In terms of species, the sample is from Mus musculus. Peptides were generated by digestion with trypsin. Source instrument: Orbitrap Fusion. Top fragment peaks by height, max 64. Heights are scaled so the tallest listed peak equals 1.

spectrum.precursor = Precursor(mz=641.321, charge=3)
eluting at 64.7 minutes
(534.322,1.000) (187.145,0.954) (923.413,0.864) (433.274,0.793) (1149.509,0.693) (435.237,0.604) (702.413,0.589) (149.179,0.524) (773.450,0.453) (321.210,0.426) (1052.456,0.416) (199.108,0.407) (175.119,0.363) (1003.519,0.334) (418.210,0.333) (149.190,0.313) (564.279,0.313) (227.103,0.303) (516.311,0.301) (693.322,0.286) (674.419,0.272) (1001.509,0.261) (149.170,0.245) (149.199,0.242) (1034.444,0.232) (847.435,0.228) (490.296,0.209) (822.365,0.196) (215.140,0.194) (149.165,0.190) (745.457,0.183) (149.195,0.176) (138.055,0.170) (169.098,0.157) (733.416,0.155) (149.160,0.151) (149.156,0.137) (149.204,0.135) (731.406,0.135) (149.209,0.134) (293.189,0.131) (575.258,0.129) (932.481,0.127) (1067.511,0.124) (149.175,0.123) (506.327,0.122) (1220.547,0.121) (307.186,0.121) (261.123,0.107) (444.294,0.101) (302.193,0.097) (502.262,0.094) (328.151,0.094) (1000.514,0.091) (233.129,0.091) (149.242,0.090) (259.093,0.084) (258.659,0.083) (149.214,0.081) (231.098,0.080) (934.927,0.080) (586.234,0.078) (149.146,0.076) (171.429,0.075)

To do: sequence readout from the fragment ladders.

Precursor m/z 641.321 at 3+ works out to 1920.941 Da neutral mass.

The y-ion series, read from the C-terminus, with a start of 19.018 (water plus a proton):
y1 175.119: +156.101 = R
y3 435.237: +260.118 = a gap (could be L/I + M(+15.99), or P + Y, in either order)
y4 564.279: +129.042 = E
y5 693.322: +129.043 = E
y6 822.365: +129.043 = E
y7 923.413: +101.048 = T
y8 1052.456: +129.043 = E
y9 1149.509: +97.053 = P
y10 1220.547: +71.038 = A
From the last y ion to the intact peptide (MH+): 701.40 = a gap, not read here

b series, N-terminal end first, starting from the mass of a proton (1.007):
b1 433.274: +432.267 = Q with the terminal +304.21
b2 534.322: +101.048 = T
b4 702.413: +168.091 = a gap (could be A + P, in either order)
b5 773.450: +71.037 = A

Putting the steps together: (tmtpro)-QT<gap 168.091>APETEEE<gap 260.118>R. This is not a full sequence.

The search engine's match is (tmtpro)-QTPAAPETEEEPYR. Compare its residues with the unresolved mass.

PA weighs 168.090, for the gap of 168.091.
PY weighs 260.116, for the gap of 260.118.
Its calculated mass is 1920.939 Da, and the precursor gives 1920.941.

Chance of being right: 0.99
Annotation:
int(PA) 169.098
y1+ 175.119
int(TP) 199.108
int(PE) 227.103
int(ET) 231.098
int(PY-CO) 233.129
int(EE) 259.093
int(PY) 261.123
int(PET) 328.151
y3-NH3+ 418.210
b1+ 433.274
y3+ 435.237
a2+ 506.327
b2-H2O+ 516.311
b2+ 534.322
y4+ 564.279
y9++ 575.258
int(PETEE) 586.234
a4+ 674.419
y5+ 693.322
b4+ 702.413
a5+ 745.457
b5+ 773.450
y6+ 822.365
y7+ 923.413
y8-H2O+ 1034.444
y8+ 1052.456
y9+ 1149.509
y10+ 1220.547